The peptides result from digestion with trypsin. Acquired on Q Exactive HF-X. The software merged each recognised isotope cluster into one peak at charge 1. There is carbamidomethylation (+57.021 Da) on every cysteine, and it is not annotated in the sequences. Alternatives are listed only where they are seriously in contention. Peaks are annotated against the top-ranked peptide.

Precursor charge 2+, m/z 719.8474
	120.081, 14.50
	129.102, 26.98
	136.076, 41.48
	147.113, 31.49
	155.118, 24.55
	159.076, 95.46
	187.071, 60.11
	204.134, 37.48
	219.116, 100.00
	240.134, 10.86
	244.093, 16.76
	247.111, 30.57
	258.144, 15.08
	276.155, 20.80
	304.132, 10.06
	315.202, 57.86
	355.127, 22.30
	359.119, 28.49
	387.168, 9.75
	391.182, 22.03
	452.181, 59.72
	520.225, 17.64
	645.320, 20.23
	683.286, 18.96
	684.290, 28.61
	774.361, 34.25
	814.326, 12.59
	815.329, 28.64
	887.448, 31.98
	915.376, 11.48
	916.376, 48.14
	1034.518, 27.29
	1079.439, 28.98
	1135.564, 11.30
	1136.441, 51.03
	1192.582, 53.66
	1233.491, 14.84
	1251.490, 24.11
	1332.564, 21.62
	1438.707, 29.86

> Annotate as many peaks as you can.
a(2) at 219.116; y(3) at 315.202; y(11) at 1192.582; y(7) at 774.361; y(8) at 887.448; y(1) at 147.113; b(2) at 247.111; y(9) at 1034.518; y(1)-H2O at 129.102; y(6) at 645.320; int. VGT at 258.144; immonium F at 120.081; y(10) at 1135.564; b(3)-CH4SO at 240.134; b(3) at 304.132; b(4)-H2O at 387.168

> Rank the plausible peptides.
M[Oxidation]VGTFIETNDPAK
Confidence: very high, 99%

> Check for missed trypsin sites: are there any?
Count: 0.